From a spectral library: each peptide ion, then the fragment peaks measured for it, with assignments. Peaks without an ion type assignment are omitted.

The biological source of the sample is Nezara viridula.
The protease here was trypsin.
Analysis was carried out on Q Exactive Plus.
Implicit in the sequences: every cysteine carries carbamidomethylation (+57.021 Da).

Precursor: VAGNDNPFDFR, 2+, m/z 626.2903
120.081 8 Imm-F
143.118 56 a2
171.112 47 b2
172.071 12 int(GN)
175.119 16 y1
228.133 9 b3
230.076 7 int(ND)
243.110 10 int(AGN)
287.098 7 int(GND)
322.187 91 y2
341.174 9 y5^2
358.135 8 int(AGND)
437.214 15 y3
554.216 8 b6-17
584.281 8 y4
681.335 100 y5
795.377 39 y6
910.402 24 y7
1024.453 12 y8
1064.434 8 y9-17
1081.468 50 y9
1152.507 18 y10
Certainty: 99%

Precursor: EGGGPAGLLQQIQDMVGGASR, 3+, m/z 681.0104
175.119 6 y1
242.150 17 int(LQ)
244.092 8 b3
370.206 7 int(LQQ)
380.153 6 b5-18
390.210 9 y4
447.230 100 y5
451.192 11 b6-18
451.711 6 y9-18^2
508.215 28 b7-18
546.301 36 y6
621.301 17 b8-18
639.309 25 b8
677.343 19 y7
752.393 18 b9
792.369 51 y8
880.449 8 b10
920.423 54 y9
1008.508 22 b11
1033.503 17 y10
Certainty: 99%

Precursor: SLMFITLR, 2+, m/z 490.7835
86.097 29 Imm-L/I
104.053 29 Imm-M
120.081 27 Imm-F
173.128 100 a2
175.119 19 y1
183.113 8 b2-18
201.123 69 b2
215.139 2 int(IT)
233.165 6 int(FI-28)
251.121 14 int(MF-28)
261.160 2 int(FI)
271.176 6 y2-17
279.116 8 int(MF)
288.202 6 y2
332.164 9 b3
372.224 5 y3-17
389.250 14 y3
502.334 33 y4
649.402 60 y5
780.442 57 y6
Certainty: 99%